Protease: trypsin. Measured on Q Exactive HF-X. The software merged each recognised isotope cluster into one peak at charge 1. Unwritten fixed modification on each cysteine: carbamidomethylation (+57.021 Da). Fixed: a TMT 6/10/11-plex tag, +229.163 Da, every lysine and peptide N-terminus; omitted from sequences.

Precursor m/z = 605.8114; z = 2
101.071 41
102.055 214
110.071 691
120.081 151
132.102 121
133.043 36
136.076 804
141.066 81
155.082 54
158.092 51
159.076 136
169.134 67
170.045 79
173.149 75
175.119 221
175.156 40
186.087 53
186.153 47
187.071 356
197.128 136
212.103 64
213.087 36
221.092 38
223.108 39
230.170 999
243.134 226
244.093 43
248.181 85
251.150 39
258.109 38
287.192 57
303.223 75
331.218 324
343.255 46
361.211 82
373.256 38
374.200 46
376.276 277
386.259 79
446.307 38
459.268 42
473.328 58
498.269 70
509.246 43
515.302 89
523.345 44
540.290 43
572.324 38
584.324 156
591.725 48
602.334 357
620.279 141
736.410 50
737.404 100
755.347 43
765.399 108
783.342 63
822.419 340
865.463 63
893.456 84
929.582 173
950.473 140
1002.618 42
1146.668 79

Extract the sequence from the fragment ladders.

For the precursor at m/z 605.8114 in charge state 2+, the neutral mass is 1209.608 Da.

Beginning at a proton (1.007), read the b ions from the N-terminus:
b1 331.218: +330.211 = T with the terminal +229.16
b3 515.302: +184.084 = a gap (could be P + S, in either order)
b4 602.334: +87.032 = S
b5 765.399: +163.065 = Y
b6 822.419: +57.020 = G
b7 893.456: +71.037 = A
b8 950.473: +57.017 = G
Interval from the last b ion to the full peptide (MH+ less H2O): 242.13 = a gap (could be E + L/I, in either order)

These singly charged ions give only part of the sequence: T<gap 184.084>SYGAG<gap 242.13>.

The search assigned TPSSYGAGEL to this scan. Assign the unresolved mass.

184.084 Da is PS, whose residues add up to 184.085.
242.13 Da is EL, whose residues add up to 242.127.
Calculated mass 1209.608 Da; observed 1209.608 Da.

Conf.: 0.99
Matched peaks: y1 132.102, b1 331.218, b3 515.302, b4 602.334, b5 765.399, b6 822.419, b7 893.456, b8 950.473, y2-H2O 243.134, b4-H2O 584.324, a1 303.223, a5 737.404, a7 865.463, internal GAG 186.087, internal AGE 258.109, E immonium 102.055, Y immonium 136.076, whole tag 230.170